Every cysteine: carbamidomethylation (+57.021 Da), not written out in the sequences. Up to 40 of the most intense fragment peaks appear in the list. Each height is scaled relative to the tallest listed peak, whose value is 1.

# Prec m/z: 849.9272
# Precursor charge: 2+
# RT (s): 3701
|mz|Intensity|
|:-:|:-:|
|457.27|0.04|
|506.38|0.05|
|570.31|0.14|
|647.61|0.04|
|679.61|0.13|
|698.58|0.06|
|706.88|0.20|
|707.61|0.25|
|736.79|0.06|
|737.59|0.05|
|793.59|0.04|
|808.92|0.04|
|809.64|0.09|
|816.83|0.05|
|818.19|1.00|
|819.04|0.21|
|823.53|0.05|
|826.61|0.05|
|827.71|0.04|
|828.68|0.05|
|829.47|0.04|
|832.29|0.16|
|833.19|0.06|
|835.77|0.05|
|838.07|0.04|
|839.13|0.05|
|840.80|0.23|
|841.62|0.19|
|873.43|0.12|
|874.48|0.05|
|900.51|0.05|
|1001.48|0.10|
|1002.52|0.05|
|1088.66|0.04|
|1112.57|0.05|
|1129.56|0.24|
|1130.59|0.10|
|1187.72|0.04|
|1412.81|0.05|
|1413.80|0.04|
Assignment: ILDDIQKSTDM[+15.9949]YIK [0.90]
PTMs: oxidation on M11
Chemical formula: C74H123N17O26S
Calculated mass: 1697.8546 Da
Precursor mass error: -8.7 ppm
Explained intensity: 29%
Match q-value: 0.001
Observed mass: 1697.840 Da
Fragment ions: 873.43 -> y7, 1001.48 -> y8, 679.61 -> y11^2+, 736.79 -> y12^2+, 793.59 -> y13^2+, 457.27 -> b4, 826.61 -> b7, 570.31 -> y4 or b5, 1129.56 -> y9 or b10, 840.80 -> parent-H2O^2+, 874.48 -> y7 isotope, 1002.52 -> y8 isotope

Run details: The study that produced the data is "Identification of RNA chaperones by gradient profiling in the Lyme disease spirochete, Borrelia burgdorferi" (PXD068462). The sample originates from Borreliella burgdorferi. Gradient profiling of Borrelia burgdorferi lysate on a glycerol gradient to find RNA-binding proteins that co-sediment with small RNAs and nascent mRNAs. Proteins in each gradient fraction of one lysate were identified by label-free LC-MS/MS; candidate proteins were then tested for RNA chaperone activity in vitro. The protease used was trypsin. Instrument: LTQ Orbitrap Velos, CID. Expect fragment mass errors of up to 0.5 m/z.